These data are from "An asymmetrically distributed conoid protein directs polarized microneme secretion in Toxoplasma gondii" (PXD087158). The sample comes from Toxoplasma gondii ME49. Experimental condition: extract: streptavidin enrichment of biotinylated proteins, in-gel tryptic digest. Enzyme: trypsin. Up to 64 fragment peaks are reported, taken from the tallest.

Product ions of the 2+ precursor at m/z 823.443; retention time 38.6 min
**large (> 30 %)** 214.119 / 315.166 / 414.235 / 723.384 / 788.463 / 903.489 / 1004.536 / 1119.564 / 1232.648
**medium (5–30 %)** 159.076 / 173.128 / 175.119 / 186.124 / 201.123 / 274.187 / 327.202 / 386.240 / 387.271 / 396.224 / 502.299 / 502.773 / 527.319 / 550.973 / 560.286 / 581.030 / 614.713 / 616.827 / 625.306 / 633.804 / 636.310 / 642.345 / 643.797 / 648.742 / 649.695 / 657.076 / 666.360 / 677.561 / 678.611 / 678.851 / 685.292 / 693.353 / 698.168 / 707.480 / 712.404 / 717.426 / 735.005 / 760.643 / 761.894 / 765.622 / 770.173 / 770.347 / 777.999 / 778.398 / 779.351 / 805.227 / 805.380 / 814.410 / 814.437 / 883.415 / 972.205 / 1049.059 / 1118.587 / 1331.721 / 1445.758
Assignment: TVNVIDTN[Deamidated]ASKDIVR
Probability: 99%
Formula: C69H120N20O26
Explained intensity: 79%
Bonds covered: 12 of 14
From protein: pyruvate carboxylase (TGME49_284190, S8F846)
Precursor neutral mass: 1644.871 Da
Stretches of unproven order: T1-V2, S10-K11
Annotated peaks: 159.076 -> int(AS); 173.128 -> a(2); 175.119 -> y(1); 186.124 -> int(VN-CO); 201.123 -> b(2); 214.119 -> int(VN); 274.187 -> y(2); 315.166 -> b(3); 327.202 -> int(NVI); 386.240 -> a(4); 387.271 -> y(3); 396.224 -> b(4)-H2O; 414.235 -> b(4); 502.299 -> y(4); 502.773 -> y(9)²⁺; 527.319 -> b(5); 560.286 -> y(10)²⁺; 616.827 -> y(11)²⁺; 642.345 -> b(6); 666.360 -> y(12)²⁺; 717.426 -> y(6); 723.384 -> y(13)²⁺; 788.463 -> y(7); 814.437 -> prec-H2O²⁺; 903.489 -> y(8); 1004.536 -> y(9); 1119.564 -> y(10); 1232.648 -> y(11); 1331.721 -> y(12); 1445.758 -> y(13)